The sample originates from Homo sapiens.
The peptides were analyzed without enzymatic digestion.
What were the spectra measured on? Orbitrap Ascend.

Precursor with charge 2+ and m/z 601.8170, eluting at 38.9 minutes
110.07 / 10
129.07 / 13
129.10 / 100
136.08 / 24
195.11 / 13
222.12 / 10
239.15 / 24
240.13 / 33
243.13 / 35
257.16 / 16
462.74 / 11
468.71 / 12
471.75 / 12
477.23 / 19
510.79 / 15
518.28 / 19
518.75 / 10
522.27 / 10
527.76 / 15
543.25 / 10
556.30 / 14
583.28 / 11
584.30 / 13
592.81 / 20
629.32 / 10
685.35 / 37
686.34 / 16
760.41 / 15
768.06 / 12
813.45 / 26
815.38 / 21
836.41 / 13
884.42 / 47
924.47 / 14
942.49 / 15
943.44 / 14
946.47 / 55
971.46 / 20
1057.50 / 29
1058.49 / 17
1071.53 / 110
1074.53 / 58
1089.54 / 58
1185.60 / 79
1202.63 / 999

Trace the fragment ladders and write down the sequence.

Precursor at m/z 601.8170 and 2+, hence neutral mass 1201.619 Da.

y ladder, starting at 19.018 for water plus a proton, read from the C-terminus:
y? 518.28: +499.26 = an unresolved gap
y? 760.41: +242.13 = maybe E + L/I, or K + N; order not shown
y? 946.47: +186.06 = maybe W, or A + D, or E + G; order not shown
y? 1074.53: +128.06 = Q
From the end of the y ladder to the whole peptide (MH+): 128.10 = K

b series from the N-terminal end, starting value H+ (1.007):
b2 257.16: +256.15 = maybe K + Q; order not shown
b? 556.30: +299.14 = an unresolved gap
b? 685.35: +129.05 = E
b? 813.45: +128.10 = K
b? 942.49: +129.04 = E
b? 1071.53: +129.04 = E
Delta (MH+ - H2O - last b): 113.09 = L/I

Given the precursor mass, the b ion at 556.30 and the y ion at 760.41 break bonds that are 113.08 apart: L/I

Together the steps give KQ<gap 186.06>LEKEEL, with each open stretch written as its mass. Each L may be isoleucine.

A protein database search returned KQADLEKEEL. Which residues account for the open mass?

186.06: AD, 186.064 by calculation
Its calculated mass is 1201.619 Da, and the precursor gives 1201.619.

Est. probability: 0.99
Assignments:
1202.63  p
1071.53  b9
1074.53  y9
946.47  y8
685.35  b6
243.13  y2-H2O
240.13  b2-NH3
1057.50  y9-NH3
813.45  b7
239.15  b2-H2O
592.81  p-H2O 2+
518.28  y4
257.16  b2
760.41  y6
527.76  b9-NH3 2+
942.49  b8
556.30  b5
471.75  b8 2+
462.74  b8-H2O 2+
629.32  y5-H2O